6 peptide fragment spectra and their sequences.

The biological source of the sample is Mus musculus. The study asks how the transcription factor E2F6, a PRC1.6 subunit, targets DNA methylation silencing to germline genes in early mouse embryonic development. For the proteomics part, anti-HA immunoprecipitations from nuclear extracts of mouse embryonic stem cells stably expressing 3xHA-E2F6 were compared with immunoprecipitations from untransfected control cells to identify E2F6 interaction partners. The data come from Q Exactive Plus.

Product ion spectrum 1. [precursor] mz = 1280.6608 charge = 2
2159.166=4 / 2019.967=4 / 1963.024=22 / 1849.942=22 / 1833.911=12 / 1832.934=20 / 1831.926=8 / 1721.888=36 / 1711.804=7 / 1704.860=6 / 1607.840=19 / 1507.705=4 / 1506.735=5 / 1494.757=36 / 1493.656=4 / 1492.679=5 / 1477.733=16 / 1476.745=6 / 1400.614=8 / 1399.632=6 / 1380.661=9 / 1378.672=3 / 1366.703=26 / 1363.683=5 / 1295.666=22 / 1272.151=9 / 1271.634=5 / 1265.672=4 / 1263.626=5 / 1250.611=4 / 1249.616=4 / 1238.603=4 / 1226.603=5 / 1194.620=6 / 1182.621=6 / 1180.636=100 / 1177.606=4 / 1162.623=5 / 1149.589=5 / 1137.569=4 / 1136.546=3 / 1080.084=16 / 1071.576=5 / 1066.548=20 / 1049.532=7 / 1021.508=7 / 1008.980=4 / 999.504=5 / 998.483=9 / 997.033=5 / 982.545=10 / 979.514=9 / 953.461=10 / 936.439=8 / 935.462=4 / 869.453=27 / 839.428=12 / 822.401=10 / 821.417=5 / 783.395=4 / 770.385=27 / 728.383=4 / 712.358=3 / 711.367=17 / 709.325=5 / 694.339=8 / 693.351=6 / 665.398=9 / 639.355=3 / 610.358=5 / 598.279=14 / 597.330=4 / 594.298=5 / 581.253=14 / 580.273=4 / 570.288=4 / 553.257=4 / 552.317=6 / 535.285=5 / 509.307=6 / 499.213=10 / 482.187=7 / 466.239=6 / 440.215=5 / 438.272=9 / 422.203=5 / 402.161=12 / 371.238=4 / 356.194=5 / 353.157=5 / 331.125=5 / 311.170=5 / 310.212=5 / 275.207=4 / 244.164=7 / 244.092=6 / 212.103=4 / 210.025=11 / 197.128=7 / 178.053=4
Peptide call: ASENPVLQNIQADPTIVC[Carbamidomethyl]TSFKK
Confidence: 99%
Not ruled out: none
Share of listed intensity explained: 77%
Peak identities: 275.207 [y_2] | 509.307 [y_4] | 610.358 [y_5] | 770.385 [y_6] | 869.453 [y_7] | 982.545 [y_8] | 1180.636 [y_10] | 1295.666 [y_11] | 1366.703 [y_12] | 1494.757 [y_13] | 1607.840 [y_14] | 1721.888 [y_15] | 1849.942 [y_16] | 1963.024 [y_17] | 2159.166 [y_19] | 1080.084 [y_19(2+)] | 402.161 [b_4] | 499.213 [b_5] | 598.279 [b_6] | 711.367 [b_7] | 839.428 [b_8] | 953.461 [b_9] | 1066.548 [b_10] | 1194.620 [b_11] | 1380.661 [b_13] | 1477.733 [b_14] | 1162.623 [y_10-H2O] | 1476.745 [y_13-H2O] | 1704.860 [y_15-NH3] | 1831.926 [y_16-H2O] | 1832.934 [y_16-NH3] | 1071.576 [y_19-NH3(2+)] | 482.187 [b_5-NH3] | 580.273 [b_6-H2O] | 581.253 [b_6-NH3] | 693.351 [b_7-H2O] | 694.339 [b_7-NH3] | 821.417 [b_8-H2O] | 822.401 [b_8-NH3] | 935.462 [b_9-H2O] | 936.439 [b_9-NH3] | 1049.532 [b_10-NH3] | 570.288 [a_6] | 1271.634 [parent-H2O(2+)] | 1272.151 [parent-NH3(2+)] | 197.128 [internal PV] | 212.103 [internal NP] | 244.092 [internal EN] | 310.212 [internal PVL] | 311.170 [internal NPV] | 331.125 [internal SEN] | 356.194 [internal LQN] | 438.272 [internal PVLQ] | 440.215 [internal ENPV] | 552.317 [internal PVLQN] | 665.398 [internal PVLQNI] | 712.358 [b_7 M+1] | 1833.911 [y_16-NH3 M+1]

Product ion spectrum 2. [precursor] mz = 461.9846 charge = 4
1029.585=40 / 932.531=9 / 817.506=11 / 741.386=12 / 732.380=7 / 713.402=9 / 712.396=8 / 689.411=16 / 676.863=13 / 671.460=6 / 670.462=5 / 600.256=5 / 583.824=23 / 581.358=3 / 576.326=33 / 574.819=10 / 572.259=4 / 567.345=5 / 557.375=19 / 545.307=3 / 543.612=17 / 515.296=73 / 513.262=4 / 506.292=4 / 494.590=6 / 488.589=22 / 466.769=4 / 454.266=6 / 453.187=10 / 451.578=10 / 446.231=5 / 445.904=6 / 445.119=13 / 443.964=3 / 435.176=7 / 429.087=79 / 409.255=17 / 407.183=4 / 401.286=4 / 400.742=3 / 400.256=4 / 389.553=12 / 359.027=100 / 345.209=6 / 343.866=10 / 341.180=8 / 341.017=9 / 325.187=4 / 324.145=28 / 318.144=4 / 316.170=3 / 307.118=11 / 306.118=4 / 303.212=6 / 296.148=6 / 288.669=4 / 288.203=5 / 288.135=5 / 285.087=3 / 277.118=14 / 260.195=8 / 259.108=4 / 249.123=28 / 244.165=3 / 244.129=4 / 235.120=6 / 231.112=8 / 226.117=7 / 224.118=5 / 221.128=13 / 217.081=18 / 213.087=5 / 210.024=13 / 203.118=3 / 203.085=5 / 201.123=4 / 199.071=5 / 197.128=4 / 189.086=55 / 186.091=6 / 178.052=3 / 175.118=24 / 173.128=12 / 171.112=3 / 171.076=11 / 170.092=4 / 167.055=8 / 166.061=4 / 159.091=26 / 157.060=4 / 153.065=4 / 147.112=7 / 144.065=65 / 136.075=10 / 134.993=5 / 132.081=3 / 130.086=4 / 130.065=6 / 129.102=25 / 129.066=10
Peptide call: DTFEWHPDKLLC[Carbamidomethyl]KR
Confidence: 99%
Not ruled out: none
Share of listed intensity explained: 42%
Peak identities: 175.118 [y_1] | 303.212 [y_2] | 576.326 [y_4] | 288.669 [y_4(2+)] | 689.411 [y_5] | 345.209 [y_5(2+)] | 817.506 [y_6] | 409.255 [y_6(2+)] | 932.531 [y_7] | 466.769 [y_7(2+)] | 1029.585 [y_8] | 515.296 [y_8(2+)] | 343.866 [y_8(3+)] | 583.824 [y_9(2+)] | 389.553 [y_9(3+)] | 676.863 [y_10(2+)] | 451.578 [y_10(3+)] | 741.386 [y_11(2+)] | 494.590 [y_11(3+)] | 543.612 [y_12(3+)] | 217.081 [b_2] | 400.742 [y_6-NH3(2+)] | 506.292 [y_8-H2O(2+)] | 574.819 [y_9-H2O(2+)] | 732.380 [y_11-H2O(2+)] | 199.071 [b_2-H2O] | 189.086 [a_2] | 341.180 [internal PDK] | 435.176 [internal EWH-H2O] | 453.187 [internal EWH] | 454.266 [internal PDKL] | 567.345 [internal PDKLL] | 600.256 [internal FEWH] | 159.091 [imm W]

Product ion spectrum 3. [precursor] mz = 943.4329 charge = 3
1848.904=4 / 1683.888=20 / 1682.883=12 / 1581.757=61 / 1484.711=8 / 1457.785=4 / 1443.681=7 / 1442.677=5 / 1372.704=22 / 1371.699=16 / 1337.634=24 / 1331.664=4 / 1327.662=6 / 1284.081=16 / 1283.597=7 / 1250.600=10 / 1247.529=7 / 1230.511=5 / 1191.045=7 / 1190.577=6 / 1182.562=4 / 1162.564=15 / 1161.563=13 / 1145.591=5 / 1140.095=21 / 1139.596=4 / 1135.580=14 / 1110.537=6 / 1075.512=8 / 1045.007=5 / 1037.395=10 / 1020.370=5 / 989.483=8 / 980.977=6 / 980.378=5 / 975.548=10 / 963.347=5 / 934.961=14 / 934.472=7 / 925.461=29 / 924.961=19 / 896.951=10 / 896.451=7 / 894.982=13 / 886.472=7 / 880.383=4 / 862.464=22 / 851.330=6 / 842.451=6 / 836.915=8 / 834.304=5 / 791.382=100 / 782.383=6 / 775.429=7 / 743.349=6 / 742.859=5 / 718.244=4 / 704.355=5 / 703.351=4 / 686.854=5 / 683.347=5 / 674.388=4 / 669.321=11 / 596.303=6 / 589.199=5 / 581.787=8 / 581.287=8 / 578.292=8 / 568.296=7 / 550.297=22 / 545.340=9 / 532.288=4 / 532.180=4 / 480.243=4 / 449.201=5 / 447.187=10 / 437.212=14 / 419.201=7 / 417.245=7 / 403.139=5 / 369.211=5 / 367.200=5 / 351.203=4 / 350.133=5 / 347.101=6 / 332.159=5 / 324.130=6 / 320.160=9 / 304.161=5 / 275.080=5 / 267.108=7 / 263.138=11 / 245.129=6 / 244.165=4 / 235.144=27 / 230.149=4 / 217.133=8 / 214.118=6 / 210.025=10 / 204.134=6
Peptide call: VYGEC[Carbamidomethyl]NQEGPIPFSDC[Carbamidomethyl]LSTEKLER
Confidence: 99%
Not ruled out: none
Share of listed intensity explained: 58%
Peak identities: 304.161 [y_2] | 417.245 [y_3] | 545.340 [y_4] | 674.388 [y_5] | 775.429 [y_6] | 862.464 [y_7] | 975.548 [y_8] | 1135.580 [y_9] | 568.296 [y_9(2+)] | 1250.600 [y_10] | 1337.634 [y_11] | 669.321 [y_11(2+)] | 1484.711 [y_12] | 742.859 [y_12(2+)] | 1581.757 [y_13] | 791.382 [y_13(2+)] | 896.451 [y_15(2+)] | 1848.904 [y_16] | 924.961 [y_16(2+)] | 989.483 [y_17(2+)] | 1110.537 [y_19(2+)] | 1283.597 [y_22(2+)] | 263.138 [b_2] | 320.160 [b_3] | 449.201 [b_4] | 851.330 [b_7] | 980.378 [b_8] | 1037.395 [b_9] | 1247.529 [b_11] | 782.383 [y_13-H2O(2+)] | 980.977 [y_17-NH3(2+)] | 1045.007 [y_18-NH3(2+)] | 245.129 [b_2-H2O] | 834.304 [b_7-NH3] | 963.347 [b_8-NH3] | 1020.370 [b_9-NH3] | 1230.511 [b_11-NH3] | 235.144 [a_2] | 275.080 [internal C[Carbamidomethyl]N] | 332.159 [internal PFS] | 347.101 [internal GEC[Carbamidomethyl]] | 350.133 [internal YGE] | 403.139 [internal C[Carbamidomethyl]NQ] | 447.187 [internal PFSD] | 532.180 [internal EC[Carbamidomethyl]NQ] | 743.349 [y_12(2+) M+1] | 896.951 [y_15(2+) M+1] | 925.461 [y_16(2+) M+1] | 1284.081 [y_22(2+) M+1]

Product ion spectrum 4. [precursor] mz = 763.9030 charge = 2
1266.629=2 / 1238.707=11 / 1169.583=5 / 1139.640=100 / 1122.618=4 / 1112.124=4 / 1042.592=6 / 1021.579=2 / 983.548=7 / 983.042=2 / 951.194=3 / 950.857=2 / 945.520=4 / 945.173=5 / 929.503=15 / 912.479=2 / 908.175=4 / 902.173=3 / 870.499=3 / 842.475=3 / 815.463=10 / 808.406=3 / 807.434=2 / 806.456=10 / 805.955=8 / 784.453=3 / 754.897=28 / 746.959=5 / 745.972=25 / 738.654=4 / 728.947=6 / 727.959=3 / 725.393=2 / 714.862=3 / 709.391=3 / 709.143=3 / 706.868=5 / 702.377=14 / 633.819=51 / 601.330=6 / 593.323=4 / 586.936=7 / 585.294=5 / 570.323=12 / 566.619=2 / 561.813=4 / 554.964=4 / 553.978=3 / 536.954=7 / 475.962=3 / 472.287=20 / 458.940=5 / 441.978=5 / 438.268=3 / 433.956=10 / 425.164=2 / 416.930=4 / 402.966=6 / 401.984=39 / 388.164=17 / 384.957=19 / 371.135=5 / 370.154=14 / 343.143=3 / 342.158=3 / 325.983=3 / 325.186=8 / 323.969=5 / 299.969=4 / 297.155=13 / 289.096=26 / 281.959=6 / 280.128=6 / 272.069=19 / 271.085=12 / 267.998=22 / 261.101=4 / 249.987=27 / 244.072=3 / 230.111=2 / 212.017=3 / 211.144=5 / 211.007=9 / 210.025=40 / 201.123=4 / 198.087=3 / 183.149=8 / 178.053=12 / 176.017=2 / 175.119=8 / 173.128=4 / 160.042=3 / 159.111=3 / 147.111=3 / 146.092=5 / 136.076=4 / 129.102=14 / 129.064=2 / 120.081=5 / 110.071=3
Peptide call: QC[Carbamidomethyl]VPLNLTEPSLR
Confidence: 99%
Not ruled out: none
Share of listed intensity explained: 39%
Peak identities: 175.119 [y_1] | 472.287 [y_4] | 601.330 [y_5] | 702.377 [y_6] | 815.463 [y_7] | 929.503 [y_8] | 1042.592 [y_9] | 1139.640 [y_10] | 570.323 [y_10(2+)] | 1238.707 [y_11] | 289.096 [b_2] | 388.164 [b_3] | 912.479 [y_8-NH3] | 1122.618 [y_10-NH3] | 561.813 [y_10-NH3(2+)] | 271.085 [b_2-H2O] | 272.069 [b_2-NH3] | 370.154 [b_3-H2O] | 371.135 [b_3-NH3] | 808.406 [b_7-NH3] | 261.101 [a_2] | 754.897 [parent-H2O(2+)] | 325.186 [internal PLN] | 438.268 [internal PLNL]

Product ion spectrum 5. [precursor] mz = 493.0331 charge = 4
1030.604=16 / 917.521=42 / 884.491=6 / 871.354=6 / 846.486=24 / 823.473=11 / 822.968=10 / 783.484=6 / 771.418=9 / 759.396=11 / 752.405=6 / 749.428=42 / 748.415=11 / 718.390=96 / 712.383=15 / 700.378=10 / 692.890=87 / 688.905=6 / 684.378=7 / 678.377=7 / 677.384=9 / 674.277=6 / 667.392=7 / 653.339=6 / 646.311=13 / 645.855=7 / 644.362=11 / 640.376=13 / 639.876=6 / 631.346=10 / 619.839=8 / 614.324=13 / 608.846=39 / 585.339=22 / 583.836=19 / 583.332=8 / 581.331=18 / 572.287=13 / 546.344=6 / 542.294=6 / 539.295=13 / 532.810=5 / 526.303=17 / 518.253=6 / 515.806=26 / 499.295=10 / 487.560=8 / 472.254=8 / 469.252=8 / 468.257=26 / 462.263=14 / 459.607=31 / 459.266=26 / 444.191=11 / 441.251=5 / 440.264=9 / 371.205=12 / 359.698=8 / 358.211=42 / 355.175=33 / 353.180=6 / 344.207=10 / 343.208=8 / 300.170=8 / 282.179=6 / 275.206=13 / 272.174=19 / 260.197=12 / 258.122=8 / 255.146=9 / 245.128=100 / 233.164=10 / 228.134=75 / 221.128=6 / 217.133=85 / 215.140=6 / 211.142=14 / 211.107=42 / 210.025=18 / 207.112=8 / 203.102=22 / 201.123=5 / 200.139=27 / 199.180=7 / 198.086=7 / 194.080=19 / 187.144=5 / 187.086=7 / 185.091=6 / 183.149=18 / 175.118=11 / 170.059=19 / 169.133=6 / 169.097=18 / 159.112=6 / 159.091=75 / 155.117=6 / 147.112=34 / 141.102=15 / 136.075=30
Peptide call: VQPFLPAWLAKPSC[Carbamidomethyl]VKK
Confidence: 99%
Not ruled out: none
Share of listed intensity explained: 72%
Peak identities: 147.112 [y_1] | 275.206 [y_2] | 718.390 [y_6] | 359.698 [y_6(2+)] | 846.486 [y_7] | 917.521 [y_8] | 459.266 [y_8(2+)] | 1030.604 [y_9] | 515.806 [y_9(2+)] | 344.207 [y_9(3+)] | 608.846 [y_10(2+)] | 644.362 [y_11(2+)] | 692.890 [y_12(2+)] | 462.263 [y_12(3+)] | 749.428 [y_13(2+)] | 822.968 [y_14(2+)] | 581.331 [y_15(3+)] | 468.257 [y_16(4+)] | 228.134 [b_2] | 472.254 [b_4] | 585.339 [b_5] | 700.378 [y_6-H2O] | 684.378 [y_12-NH3(2+)] | 211.107 [b_2-NH3] | 200.139 [a_2] | 141.102 [internal PA-CO] | 169.097 [internal PA] | 183.149 [internal LP-CO] | 185.091 [internal PS] | 211.142 [internal LP] | 217.133 [internal PF-CO] | 245.128 [internal PF] | 258.122 [internal AW] | 272.174 [internal WL-CO] | 282.179 [internal LPA] | 300.170 [internal WL] | 355.175 [internal PAW] | 358.211 [internal PFL] | 371.205 [internal AWL] | 444.191 [internal PSC[Carbamidomethyl]V] | 499.295 [internal WLAK] | 526.303 [internal PFLPA] | 539.295 [internal PAWLA] | 572.287 [internal PSC[Carbamidomethyl]VK] | 667.392 [internal PAWLAK] | 712.383 [internal PFLPAW] | 159.091 [imm W] | 823.473 [y_14(2+) M+1]

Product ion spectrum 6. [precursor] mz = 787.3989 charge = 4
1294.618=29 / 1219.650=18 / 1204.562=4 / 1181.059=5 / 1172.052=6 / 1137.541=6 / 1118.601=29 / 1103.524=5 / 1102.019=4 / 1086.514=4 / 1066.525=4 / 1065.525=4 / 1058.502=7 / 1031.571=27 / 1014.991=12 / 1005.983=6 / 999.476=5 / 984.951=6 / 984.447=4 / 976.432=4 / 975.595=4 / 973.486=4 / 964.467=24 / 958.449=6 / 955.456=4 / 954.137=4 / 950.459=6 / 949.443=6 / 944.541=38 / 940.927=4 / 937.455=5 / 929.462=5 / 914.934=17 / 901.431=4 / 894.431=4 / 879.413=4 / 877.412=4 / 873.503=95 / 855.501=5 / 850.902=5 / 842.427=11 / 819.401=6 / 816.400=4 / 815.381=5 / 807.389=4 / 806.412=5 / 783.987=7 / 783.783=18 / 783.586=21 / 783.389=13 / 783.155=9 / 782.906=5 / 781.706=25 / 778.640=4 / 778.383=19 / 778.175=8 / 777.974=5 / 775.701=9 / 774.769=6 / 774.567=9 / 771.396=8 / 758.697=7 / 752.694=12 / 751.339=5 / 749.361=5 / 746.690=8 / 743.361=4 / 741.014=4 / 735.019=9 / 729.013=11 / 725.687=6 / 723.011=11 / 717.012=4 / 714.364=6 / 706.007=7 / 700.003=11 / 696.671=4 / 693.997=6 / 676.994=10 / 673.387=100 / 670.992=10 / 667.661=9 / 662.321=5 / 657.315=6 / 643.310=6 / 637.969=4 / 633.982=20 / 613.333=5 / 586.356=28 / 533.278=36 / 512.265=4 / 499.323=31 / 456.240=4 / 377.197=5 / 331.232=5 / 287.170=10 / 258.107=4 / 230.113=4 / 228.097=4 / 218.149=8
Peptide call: KGTPASATGASTSSHC[Carbamidomethyl]KAGAVTSSASLSSPALAK
Confidence: 99%
Not ruled out: none
Share of listed intensity explained: 58%
Peak identities: 218.149 [y_2] | 331.232 [y_3] | 499.323 [y_5] | 586.356 [y_6] | 673.387 [y_7] | 873.503 [y_9] | 944.541 [y_10] | 1031.571 [y_11] | 1118.601 [y_12] | 1219.650 [y_13] | 954.137 [y_31(3+)] | 287.170 [b_3] | 613.333 [b_7] | 771.396 [b_9] | 842.427 [b_10] | 929.462 [b_11] | 1204.562 [b_14] | 751.339 [b_16(2+)] | 815.381 [b_17(2+)] | 850.902 [b_18(2+)] | 879.413 [b_19(2+)] | 914.934 [b_20(2+)] | 964.467 [b_21(2+)] | 643.310 [b_21(3+)] | 1014.991 [b_22(2+)] | 676.994 [b_22(3+)] | 1058.502 [b_23(2+)] | 706.007 [b_23(3+)] | 1102.019 [b_24(2+)] | 735.019 [b_24(3+)] | 1137.541 [b_25(2+)] | 758.697 [b_25(3+)] | 1181.059 [b_26(2+)] | 855.501 [y_9-H2O] | 1294.618 [y_28-NH3(2+)] | 377.197 [b_9-H2O(2+)] | 662.321 [b_15-H2O(2+)] | 955.456 [b_21-H2O(2+)] | 1005.983 [b_22-H2O(2+)] | 1172.052 [b_26-H2O(2+)] | 230.113 [internal ASA]